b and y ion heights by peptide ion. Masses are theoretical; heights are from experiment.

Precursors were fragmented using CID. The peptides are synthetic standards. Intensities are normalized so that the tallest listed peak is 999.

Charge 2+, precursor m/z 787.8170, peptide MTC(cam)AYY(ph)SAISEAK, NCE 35
347.193	30	y3
393.126	70	b3
434.225	290	y4
464.163	90	b4
547.309	110	y5
556.239	30	y9 2+
591.758	10	y10 2+
618.346	80	y6
627.227	80	b5
671.773	999	y11 2+
705.378	260	y7
722.297	190	y12 2+
870.256	90	b6
948.407	549	y8
957.288	30	b7
1028.325	60	b8
1111.471	609	y9
1141.409	180	b9
1182.508	450	y10
1228.441	20	b10
1342.538	80	y11
1357.484	20	b11
1428.521	30	b12
1443.586	10	y12

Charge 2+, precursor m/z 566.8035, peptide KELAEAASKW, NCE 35
205.097	428	y1
258.145	285	b2
333.192	285	y2
371.229	571	b3
420.224	571	y3
442.266	285	b4
464.759	714	b9 2+
491.261	856	y4
502.756	571	y9 2+
691.341	571	y6
713.383	285	b7
762.378	856	y7
800.415	714	b8
875.462	999	y8
928.510	714	b9

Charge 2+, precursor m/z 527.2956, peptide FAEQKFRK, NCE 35
219.113	294	b2
303.214	88	y2
348.155	176	b3
353.722	118	y5 2+
418.243	264	y6 2+
450.282	999	y3
453.761	382	y7 2+
454.243	705	b7 2+
476.214	147	b4
578.377	353	y4
604.309	59	b5
706.436	588	y5
751.377	88	b6
835.478	323	y6
906.516	59	y7
907.478	88	b7

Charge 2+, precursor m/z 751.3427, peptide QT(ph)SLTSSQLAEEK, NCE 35
276.155	200	y2
310.080	50	b2
397.112	30	b3
405.198	290	y3
476.235	639	y4
496.748	290	y9 2+
510.196	100	b4
553.290	60	y10 2+
589.319	380	y5
596.806	20	y11 2+
611.244	40	b5
687.313	40	y12 2+
698.276	20	b6
717.378	290	y6
785.308	20	b7
804.410	589	y7
891.442	959	y8
913.366	10	b8
992.490	999	y9
1026.450	20	b9
1097.487	40	b10
1105.573	110	y10
1192.606	140	y11
1226.530	60	b11
1355.573	40	b12
1373.620	10	y12

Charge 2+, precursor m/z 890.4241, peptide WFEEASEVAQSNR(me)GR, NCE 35
334.155	120	b2
402.257	30	y3
451.252	180	y8 2+
463.198	110	b3
515.773	80	y9 2+
516.300	90	y4
559.289	80	y10 2+
592.240	150	b4
594.808	999	y11 2+
603.332	170	y5
659.329	879	y12 2+
663.277	50	b5
723.850	250	y13 2+
731.391	80	y6
750.309	80	b6
774.857	50	b13 2+
797.384	240	y14 2+
802.428	260	y7
803.368	120	b14 2+
879.352	110	b7
901.496	200	y8
978.420	220	b8
1030.539	70	y9
1049.457	70	b9
1117.571	70	y10
1177.516	50	b10
1188.608	20	y11
1264.548	20	b11
1317.651	10	y12
1378.591	10	b12
1446.693	30	y13
1548.708	90	b13
1593.762	20	y14
1605.729	80	b14

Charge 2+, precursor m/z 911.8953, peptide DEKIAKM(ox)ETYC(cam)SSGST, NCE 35
373.172	60	b3
438.183	50	y5
486.256	210	b4
557.293	240	b5
598.214	270	y6
613.292	20	b10 2+
633.753	50	y11 2+
669.271	40	y12 2+
685.388	130	b6
693.307	70	b11 2+
725.813	80	y13 2+
736.823	80	b12 2+
761.277	140	y7
780.339	210	b13 2+
789.861	350	y14 2+
808.850	180	b14 2+
832.423	70	b7
852.366	609	b15 2+
854.382	999	y15 2+
862.325	300	y8
961.466	200	b8
991.367	50	y9
1062.514	170	b9
1138.403	100	y10
1225.577	490	b10
1266.498	190	y11
1337.535	300	y12
1385.608	200	b11
1450.619	150	y13
1472.640	40	b12

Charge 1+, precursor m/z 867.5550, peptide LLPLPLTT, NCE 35
324.228	10	b3
431.250	410	y4
437.312	30	b4
534.365	10	b5
641.387	999	y6
647.449	60	b6
748.497	140	b7
754.471	70	y7

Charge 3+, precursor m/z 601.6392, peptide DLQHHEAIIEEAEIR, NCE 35
175.119	10	y1
244.645	10	y4 2+
288.203	190	y2
373.688	10	y6 2+
380.672	40	b6 2+
416.191	420	b7 2+
417.246	130	y3
430.230	90	y7 2+
472.733	999	b8 2+
486.772	20	y8 2+
488.283	280	y4
494.236	10	b4
529.275	639	b9 2+
586.812	10	y10 2+
593.796	440	b10 2+
617.325	480	y5
631.295	30	b5
655.341	30	y11 2+
658.318	420	b11 2+
693.836	220	b12 2+
723.870	80	y12 2+
746.368	769	y6
758.357	250	b13 2+
760.337	30	b6
787.900	40	y13 2+
814.899	40	b14 2+
831.374	140	b7
859.452	470	y7
944.458	320	b8
972.536	70	y8
1043.573	20	y9
1057.542	80	b9
1186.585	10	b10

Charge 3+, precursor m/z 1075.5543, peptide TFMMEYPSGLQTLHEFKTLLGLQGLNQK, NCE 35
380.164	10	b3
559.320	20	y5
640.247	20	b5
656.901	10	y12 2+
687.378	20	y6
730.435	10	y13 2+
800.462	20	y7
803.310	40	b6
857.484	60	y8
863.486	20	y15 2+
920.028	10	y16 2+
956.934	10	b16 2+
970.568	60	y9
987.395	20	b8
1020.982	20	b17 2+
1034.581	40	y18 2+
1044.417	30	b9
1119.634	30	y20 2+
1128.047	40	b19 2+
1163.150	40	y21 2+
1184.700	70	y11
1211.676	999	y22 2+
1213.100	500	b21 2+
1269.642	30	b22 2+
1285.559	20	b11
1293.208	370	y23 2+
1333.672	20	b23 2+
1357.729	190	y24 2+
1423.250	140	y25 2+
1459.863	10	y13
1488.770	80	y26 2+